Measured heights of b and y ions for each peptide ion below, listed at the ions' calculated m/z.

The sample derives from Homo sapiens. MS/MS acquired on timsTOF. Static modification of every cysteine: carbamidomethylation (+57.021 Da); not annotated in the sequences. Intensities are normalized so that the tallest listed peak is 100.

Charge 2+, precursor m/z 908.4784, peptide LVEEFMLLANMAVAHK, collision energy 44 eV
954.519,"100" y9
841.435,"100" y8
862.438,"74" b7
749.354,"60" b6
454.277,"57" y4
656.355,"54" y6
284.172,"46" y2
355.209,"46" y3
525.314,"41" y5
213.160,"40" b2
342.202,"37" b3
1198.644,"37" y11
1603.797,"32" y14
471.245,"30" b4
1160.602,"27" b10
1067.603,"23" y10
1345.712,"23" y12
618.313,"18" b5
1291.642,"17" b11
770.398,"17" y7
1046.559,"16" b9
975.522,"15" b8

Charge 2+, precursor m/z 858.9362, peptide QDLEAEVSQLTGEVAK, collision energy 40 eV
604.330,"100" y6
932.505,"80" y9
717.414,"65" y7
503.282,"56" y5
446.261,"44" y4
686.299,"42" b6
1000.458,"38" b9
1160.616,"38" y11
357.177,"38" b3
1231.653,"36" y12
244.093,"32" b2
218.150,"31" y2
845.473,"31" y8
785.368,"26" b7
1031.573,"25" y10
557.257,"25" b5
486.219,"23" b4
872.400,"19" b8
1400.654,"16" b13
1473.780,"12" y14
1113.542,"10" b10
1499.722,"9" b14
1570.760,"8" b15
317.218,"8" y3
1214.590,"7" b11
1360.695,"5" y13

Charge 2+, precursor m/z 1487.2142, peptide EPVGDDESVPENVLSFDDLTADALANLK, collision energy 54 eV
613.246,"100" b6
558.361,"95" y5
928.389,"73" b9
1406.716,"62" y13
629.398,"52" y6
498.219,"47" b5
1154.485,"42" b11
744.425,"33" y7
1493.748,"26" y14